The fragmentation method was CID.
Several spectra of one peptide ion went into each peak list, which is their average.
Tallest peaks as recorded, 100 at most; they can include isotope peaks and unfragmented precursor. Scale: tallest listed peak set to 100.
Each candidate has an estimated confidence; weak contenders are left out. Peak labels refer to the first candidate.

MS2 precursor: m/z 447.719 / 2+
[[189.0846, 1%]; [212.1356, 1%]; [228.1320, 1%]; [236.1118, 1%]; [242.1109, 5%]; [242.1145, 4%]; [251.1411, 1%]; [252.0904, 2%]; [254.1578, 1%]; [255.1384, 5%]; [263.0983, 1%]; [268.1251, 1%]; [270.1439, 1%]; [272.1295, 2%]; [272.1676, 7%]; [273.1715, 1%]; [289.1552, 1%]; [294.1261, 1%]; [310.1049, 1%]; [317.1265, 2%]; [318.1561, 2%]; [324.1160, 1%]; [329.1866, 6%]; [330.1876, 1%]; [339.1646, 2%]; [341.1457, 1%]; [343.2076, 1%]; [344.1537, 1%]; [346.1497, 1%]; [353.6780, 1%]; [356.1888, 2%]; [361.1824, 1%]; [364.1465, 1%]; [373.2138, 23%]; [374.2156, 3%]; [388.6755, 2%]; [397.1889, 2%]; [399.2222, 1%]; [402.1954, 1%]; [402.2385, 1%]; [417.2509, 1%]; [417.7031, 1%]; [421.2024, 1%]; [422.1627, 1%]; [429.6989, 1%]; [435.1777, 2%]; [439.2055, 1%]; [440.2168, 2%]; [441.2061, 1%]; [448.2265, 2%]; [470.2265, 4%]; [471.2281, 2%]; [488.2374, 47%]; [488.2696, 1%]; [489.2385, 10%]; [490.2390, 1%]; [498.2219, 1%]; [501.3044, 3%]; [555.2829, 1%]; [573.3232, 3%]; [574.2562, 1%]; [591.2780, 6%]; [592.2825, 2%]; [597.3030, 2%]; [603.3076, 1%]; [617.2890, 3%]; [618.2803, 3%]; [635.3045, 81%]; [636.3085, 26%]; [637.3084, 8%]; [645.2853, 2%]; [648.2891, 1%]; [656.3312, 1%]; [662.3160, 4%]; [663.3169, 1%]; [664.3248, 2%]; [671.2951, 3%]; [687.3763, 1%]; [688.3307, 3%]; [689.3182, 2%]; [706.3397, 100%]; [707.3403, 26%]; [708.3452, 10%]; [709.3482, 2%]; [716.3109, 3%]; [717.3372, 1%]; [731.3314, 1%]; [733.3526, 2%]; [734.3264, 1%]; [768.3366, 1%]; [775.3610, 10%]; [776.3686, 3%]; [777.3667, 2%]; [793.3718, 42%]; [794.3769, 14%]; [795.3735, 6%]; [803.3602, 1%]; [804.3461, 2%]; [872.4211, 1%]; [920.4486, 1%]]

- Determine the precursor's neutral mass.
  Applying (m/z − 1.00728) × 2 yields 893.423 Da.

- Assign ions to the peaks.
  y2+ at 272.1676; y3+ at 373.2138; y4+ at 488.2374; y5+ at 635.3045; y5++ at 318.1561; y6+ at 706.3397; y6++ at 353.6780; y7+ at 793.3718; y7++ at 397.1889; b2+ at 189.0846; y2-H2O+ at 254.1578; y2-NH3+ at 255.1384; y3-NH3+ at 356.1888; y4-H2O+ at 470.2265; y4-NH3++ at 236.1118; y5-H2O+ at 617.2890; y5-NH3+ at 618.2803; y6-H2O+ at 688.3307; y6-NH3+ at 689.3182; y7-H2O+ at 775.3610; y7-NH3++ at 388.6755; b3-H2O+ at 242.1109; FD internal at 263.0983; FDT internal at 364.1465; AFDT internal at 435.1777; y2+ M+1 at 273.1715; y3+ M+1 at 374.2156; y4-H2O+ M+1 at 471.2281; y4+ M+1 at 489.2385; y4+ M+2 at 490.2390; y5+ M+1 at 636.3085; y5+ M+2 at 637.3084; y6+ M+1 at 707.3403; y6+ M+2 at 708.3452; y6+ M+3 at 709.3482; y7-H2O+ M+1 at 776.3686; y7-H2O+ M+2 at 777.3667; y7+ M+1 at 794.3769; y7+ M+2 at 795.3735

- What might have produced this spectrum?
  TSAFDTPR
Assignment confidence: 0.99
Alternatives: none close

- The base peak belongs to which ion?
  That's y6+ at m/z 706.3397, in other words the last 6 residues (AFDTPR), charge 1+.

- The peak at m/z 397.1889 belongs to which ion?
  The identity of the m/z 397.1889 peak is y7++: the last 7 residues (SAFDTPR), charge 2+.

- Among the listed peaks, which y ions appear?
  y2, y3, y4, y5, y6 and y7.